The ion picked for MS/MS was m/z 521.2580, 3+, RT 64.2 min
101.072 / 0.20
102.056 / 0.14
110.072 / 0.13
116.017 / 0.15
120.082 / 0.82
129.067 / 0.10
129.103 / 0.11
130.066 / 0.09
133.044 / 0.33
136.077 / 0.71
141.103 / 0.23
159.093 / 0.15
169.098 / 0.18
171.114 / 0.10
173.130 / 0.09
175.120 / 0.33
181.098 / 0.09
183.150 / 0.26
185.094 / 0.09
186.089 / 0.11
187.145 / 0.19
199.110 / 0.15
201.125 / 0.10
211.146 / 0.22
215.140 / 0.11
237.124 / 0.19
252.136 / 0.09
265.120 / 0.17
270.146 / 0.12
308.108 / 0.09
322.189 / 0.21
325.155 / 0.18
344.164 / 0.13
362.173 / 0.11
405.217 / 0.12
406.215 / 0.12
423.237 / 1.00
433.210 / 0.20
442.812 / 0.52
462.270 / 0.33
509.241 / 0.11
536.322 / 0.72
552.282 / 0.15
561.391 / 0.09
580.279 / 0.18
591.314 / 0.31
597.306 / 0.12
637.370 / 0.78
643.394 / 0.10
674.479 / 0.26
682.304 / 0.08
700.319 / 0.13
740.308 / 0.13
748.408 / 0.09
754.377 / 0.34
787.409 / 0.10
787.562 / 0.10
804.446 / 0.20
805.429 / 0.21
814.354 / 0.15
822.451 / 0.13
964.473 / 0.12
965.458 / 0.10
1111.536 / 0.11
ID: APTYFC[Carbamidomethyl]GQTLTFR (firm)
Formula: C71H104N18O20S | Monoisotopic mass: 1560.7395 Da | Precursor mass error: +8.1 ppm | Residues the ladder does not order: A1-P2, G7-Q8
Explained peaks: 423.24 [y3]; 120.08 [imm. F]; 637.37 [y5]; 536.32 [y4]; 136.08 [imm. Y]; 175.12 [y1]; 133.04 [imm. C(cam)]; 141.10 [a2]; 322.19 [y2]; 805.43 [y7-NH3]; 101.07 [imm. Q]; 804.45 [y7-H2O]; 433.21 [b4]; 187.15 [TL-CO internal]; 237.12 [TY-CO internal]; 169.10 [b2]; 580.28 [b5]; 265.12 [TY internal]; 199.11 [PT internal]; 552.28 [a5]; 740.31 [b6]; 344.16 [PTY-H2O internal]; 822.45 [y7]; 964.47 [y8-H2O]; 405.22 [a4]; 270.15 [b3]; 406.22 [y3-NH3]; 215.14 [TL internal]; 509.24 [PTYF internal]; 362.17 [PTY internal]; 186.09 [GQ internal]; 1111.54 [y9-H2O]; 171.11 [PT-CO internal]; 965.46 [y8-NH3]; 308.11 [FC[Carbamidomethyl] internal]; 252.14 [b3-H2O]; 748.41 [y6-NH3]; 181.10 [PT-H2O internal]

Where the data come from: This sample is of Homo sapiens origin. Conditions of this sample: extract: whole proteome; method: triplex SILAC (light/medium/heavy), basic reversed-phase fractionation, Q Exactive; silac mix: light DMSO, medium lenalidomide 1 uM, heavy lenalidomide 10 uM; fraction: 15. Protein cleavage by trypsin. Fragmentation mode: HCD.